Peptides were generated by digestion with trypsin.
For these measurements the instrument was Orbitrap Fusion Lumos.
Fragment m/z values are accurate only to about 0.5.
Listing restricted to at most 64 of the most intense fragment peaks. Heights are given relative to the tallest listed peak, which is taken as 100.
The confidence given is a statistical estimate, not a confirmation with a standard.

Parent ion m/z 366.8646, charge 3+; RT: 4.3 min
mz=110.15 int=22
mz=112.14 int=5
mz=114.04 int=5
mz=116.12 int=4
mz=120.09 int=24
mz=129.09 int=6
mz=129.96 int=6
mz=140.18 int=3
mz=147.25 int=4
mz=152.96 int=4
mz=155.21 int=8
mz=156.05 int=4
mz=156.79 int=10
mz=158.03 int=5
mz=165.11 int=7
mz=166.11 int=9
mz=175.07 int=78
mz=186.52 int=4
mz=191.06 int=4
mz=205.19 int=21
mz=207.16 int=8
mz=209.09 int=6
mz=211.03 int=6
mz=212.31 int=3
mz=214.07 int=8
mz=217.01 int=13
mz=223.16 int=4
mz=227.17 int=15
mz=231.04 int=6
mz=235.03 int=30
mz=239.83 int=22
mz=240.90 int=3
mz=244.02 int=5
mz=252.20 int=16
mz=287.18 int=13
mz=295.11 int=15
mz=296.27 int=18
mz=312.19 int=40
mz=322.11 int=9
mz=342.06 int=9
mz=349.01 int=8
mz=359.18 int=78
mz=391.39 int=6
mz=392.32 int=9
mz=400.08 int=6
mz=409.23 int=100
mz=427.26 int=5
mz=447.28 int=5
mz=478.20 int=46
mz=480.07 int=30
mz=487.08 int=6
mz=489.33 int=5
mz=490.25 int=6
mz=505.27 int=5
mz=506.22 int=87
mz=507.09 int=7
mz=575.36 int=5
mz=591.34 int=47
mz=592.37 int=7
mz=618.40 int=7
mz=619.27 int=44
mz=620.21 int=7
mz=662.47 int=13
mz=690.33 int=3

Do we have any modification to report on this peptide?
No, none.

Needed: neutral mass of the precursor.
Neutral mass = 3 × (m/z − 1.00728) = 1097.572 Da.

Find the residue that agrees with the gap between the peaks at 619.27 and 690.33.
The gap amounts to 71.06; the matching residue is alanine (A) at residue mass 71.04.

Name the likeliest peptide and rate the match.
SRDFLAPHR
Conf.: very high
Also possible: none in contention

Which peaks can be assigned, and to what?
y3 409.23
b4 or y8²⁺ 506.22
y1 175.07
b3 359.18
b5 619.27
y2 312.19
imm. F 120.09
imm. H 110.15
y3²⁺ 205.19
y2-NH3 295.11
b2-NH3 227.17
y2²⁺ 156.79
b3-NH3 342.06
b5 M+1 620.21
b6 690.33

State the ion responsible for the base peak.
At m/z 409.23: y3, corresponding to the last 3 residues (PHR), charge 1+.